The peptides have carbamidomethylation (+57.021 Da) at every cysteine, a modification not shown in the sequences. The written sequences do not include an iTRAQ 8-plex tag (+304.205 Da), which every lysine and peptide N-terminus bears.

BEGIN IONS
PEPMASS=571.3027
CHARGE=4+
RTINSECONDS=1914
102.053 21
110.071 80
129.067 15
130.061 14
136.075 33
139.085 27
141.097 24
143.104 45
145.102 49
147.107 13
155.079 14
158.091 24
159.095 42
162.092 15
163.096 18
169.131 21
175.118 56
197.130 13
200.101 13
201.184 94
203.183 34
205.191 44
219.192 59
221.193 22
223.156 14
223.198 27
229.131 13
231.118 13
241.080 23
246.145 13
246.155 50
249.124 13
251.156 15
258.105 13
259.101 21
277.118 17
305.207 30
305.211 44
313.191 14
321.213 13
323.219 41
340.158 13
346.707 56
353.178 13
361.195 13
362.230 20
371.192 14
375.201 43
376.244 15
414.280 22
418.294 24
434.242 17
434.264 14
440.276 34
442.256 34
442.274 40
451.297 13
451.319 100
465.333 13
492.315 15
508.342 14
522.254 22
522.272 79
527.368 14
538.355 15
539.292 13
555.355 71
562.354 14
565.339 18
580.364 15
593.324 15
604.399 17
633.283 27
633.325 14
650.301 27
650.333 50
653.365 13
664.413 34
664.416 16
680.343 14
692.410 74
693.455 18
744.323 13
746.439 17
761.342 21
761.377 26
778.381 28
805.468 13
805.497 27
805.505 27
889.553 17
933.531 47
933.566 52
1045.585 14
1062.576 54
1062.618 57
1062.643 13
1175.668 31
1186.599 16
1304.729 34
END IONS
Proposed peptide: HLHIQELEEAQQFEAR
Confidence: 99%
Modifications: only the fixed ones | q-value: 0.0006
Peak annotations:
| m/z | ion |
|---|---|
| 175.118 | y1 |
| 246.155 | y2 |
| 375.201 | y3 |
| 522.272 | y4 |
| 650.333 | y5 |
| 778.381 | y6 |
| 442.274 | b1 |
| 555.355 | b2 |
| 692.410 | b3 |
| 346.707 | b3²⁺ |
| 805.497 | b4 |
| 933.566 | b5 |
| 1062.618 | b6 |
| 1175.668 | b7 |
| 1304.729 | b8 |
| 158.091 | y1-NH3 |
| 229.131 | y2-NH3 |
| 1045.585 | b6-NH3 |
| 414.280 | a1 |
| 527.368 | a2 |
| 664.416 | a3 |
| 371.192 | internal-IQE |
| 102.053 | immonium E |
| 110.071 | immonium H |
| 305.211 | tag ion |

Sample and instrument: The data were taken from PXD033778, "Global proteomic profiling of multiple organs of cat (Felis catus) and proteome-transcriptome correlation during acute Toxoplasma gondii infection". Sample organism: Felis catus. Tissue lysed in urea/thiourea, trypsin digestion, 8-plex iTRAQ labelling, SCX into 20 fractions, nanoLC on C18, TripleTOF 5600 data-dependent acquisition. Digested with trypsin. The instrument used was TripleTOF 5600.